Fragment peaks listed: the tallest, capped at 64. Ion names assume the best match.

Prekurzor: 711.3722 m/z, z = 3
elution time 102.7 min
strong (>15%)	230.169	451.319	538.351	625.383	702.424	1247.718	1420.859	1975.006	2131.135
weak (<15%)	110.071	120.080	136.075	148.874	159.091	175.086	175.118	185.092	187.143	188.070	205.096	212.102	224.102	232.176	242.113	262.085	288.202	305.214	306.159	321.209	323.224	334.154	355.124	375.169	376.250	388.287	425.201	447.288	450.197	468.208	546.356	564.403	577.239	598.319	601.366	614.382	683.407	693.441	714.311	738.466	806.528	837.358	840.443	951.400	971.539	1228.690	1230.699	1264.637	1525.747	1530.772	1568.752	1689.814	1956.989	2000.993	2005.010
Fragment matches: 451.319 [y1 +K[+304.2071]]; 538.351 [y2 +S]; 625.383 [y3 +S]; 738.466 [y4 +L]; 334.154 [b2 +FW]; 577.239 [b4 +QD]; 837.358 [b6 +LM[+15.9949]]; 951.400 [b7 +N]; 306.159 [a2]; 375.169 [internal-LM[+15.9949]N]; 120.080 [immonium F]; 159.091 [immonium W]; 305.214 [cleaved tag]
Candidate sequences:
- FWQDLM[+15.9949]NIAGTTLSSK[+304.2071] | 0.99
Matched intensity: 26% | Species: Mus musculus | Measured neutral mass: 2131.095 Da

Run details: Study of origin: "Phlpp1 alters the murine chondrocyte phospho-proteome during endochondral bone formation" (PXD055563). Organism of origin: Mus musculus. Conditions of this sample: material: chondrocytes; extract: total protein (unenriched); fraction: 03. Cleaved with trypsin. The mass spectrometer was Orbitrap Fusion Lumos.